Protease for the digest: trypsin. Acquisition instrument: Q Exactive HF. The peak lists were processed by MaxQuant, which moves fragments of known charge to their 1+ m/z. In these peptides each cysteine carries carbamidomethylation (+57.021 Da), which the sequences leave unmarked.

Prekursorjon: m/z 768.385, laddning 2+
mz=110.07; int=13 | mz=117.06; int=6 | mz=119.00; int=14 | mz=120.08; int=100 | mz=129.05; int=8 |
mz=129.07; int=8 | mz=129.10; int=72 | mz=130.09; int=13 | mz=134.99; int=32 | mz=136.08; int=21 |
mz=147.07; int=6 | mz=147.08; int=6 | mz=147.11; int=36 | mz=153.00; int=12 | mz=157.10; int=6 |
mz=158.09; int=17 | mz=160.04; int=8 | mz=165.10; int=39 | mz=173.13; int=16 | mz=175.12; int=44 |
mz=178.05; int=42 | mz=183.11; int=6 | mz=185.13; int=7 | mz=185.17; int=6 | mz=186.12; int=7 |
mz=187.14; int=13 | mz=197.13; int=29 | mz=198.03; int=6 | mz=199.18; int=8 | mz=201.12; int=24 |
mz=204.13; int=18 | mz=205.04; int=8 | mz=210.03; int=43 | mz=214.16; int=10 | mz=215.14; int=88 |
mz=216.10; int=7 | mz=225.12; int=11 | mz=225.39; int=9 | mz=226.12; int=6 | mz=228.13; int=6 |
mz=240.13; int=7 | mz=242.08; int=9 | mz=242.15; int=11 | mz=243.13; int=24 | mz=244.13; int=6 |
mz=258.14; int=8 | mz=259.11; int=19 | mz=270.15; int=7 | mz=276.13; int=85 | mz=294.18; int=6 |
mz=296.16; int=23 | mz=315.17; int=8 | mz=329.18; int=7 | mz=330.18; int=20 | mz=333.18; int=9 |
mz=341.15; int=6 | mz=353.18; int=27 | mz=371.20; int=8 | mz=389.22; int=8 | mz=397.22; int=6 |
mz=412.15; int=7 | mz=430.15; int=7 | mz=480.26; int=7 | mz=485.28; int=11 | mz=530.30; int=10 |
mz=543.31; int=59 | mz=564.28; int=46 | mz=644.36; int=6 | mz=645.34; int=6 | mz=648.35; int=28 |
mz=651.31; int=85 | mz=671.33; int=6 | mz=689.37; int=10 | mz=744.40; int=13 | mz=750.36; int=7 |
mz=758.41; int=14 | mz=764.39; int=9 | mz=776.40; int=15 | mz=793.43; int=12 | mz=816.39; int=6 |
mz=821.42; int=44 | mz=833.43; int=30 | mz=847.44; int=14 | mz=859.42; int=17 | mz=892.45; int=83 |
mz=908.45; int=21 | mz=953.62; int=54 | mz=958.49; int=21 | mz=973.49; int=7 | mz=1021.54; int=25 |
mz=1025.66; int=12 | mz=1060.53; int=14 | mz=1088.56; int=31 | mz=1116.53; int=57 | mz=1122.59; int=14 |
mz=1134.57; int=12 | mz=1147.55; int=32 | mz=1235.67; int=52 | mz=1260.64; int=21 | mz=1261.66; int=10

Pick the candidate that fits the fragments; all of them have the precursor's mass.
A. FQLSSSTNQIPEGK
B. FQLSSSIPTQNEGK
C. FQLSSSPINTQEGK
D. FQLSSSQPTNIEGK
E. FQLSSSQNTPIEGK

Answer: E

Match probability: 0.99
Assigned peaks:
120.08: imm(F)
276.13: b2
129.10: y1-H2O
543.31: y5
147.11: y1
1147.55: y11
1260.64: y12
259.11: b2-NH3
204.13: y2
1060.53: y10
758.41: y7
130.09: y1-NH3
333.18: y3
371.20: y7-NH3++
389.22: b3
315.17: y3-H2O
329.18: QLS internal
186.12: y2-H2O
973.49: y9
644.36: y6